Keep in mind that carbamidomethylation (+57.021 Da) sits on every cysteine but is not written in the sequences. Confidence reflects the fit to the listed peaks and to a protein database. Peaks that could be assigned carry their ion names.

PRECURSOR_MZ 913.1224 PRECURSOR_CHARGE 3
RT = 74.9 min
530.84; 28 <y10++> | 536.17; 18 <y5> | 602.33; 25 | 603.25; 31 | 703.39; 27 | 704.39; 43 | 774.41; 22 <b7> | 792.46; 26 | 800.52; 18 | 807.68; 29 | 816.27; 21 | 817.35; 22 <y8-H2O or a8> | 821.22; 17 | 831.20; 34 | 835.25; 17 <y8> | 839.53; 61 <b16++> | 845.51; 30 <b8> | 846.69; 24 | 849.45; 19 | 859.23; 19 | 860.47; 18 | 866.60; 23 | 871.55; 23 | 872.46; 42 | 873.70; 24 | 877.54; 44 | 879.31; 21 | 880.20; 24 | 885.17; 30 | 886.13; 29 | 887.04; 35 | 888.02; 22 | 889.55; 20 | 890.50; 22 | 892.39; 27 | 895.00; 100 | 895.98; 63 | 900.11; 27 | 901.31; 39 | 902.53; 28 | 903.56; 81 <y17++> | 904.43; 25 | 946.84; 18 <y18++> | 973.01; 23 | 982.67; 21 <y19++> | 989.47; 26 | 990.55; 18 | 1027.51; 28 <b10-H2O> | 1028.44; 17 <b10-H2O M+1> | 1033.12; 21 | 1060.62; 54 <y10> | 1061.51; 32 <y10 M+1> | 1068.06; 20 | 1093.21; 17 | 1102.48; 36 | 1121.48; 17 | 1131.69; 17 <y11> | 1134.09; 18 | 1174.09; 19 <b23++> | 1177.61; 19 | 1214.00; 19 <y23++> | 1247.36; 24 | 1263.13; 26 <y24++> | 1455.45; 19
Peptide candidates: {"VIVYEGLASIDCTANAPQSLVSGMNK": "90%"}
Modifications: only the fixed ones; Calculated mass: 2736.3463 Da; Precursor error: -0.3 ppm; Share of listed intensity explained: 29%; Cleavages seen: 10 of 25; Neutral mass: 2736.345 Da; Residues whose order the peaks leave open: V1-I2, Y4-L7, I10-N15, P17-Q18, S19-V21, S22-G23, M24-K26

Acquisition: The proteins underwent trypsin digestion. Fragmentation used: CID. Fragment masses are of low resolution, good to about 0.5 m/z.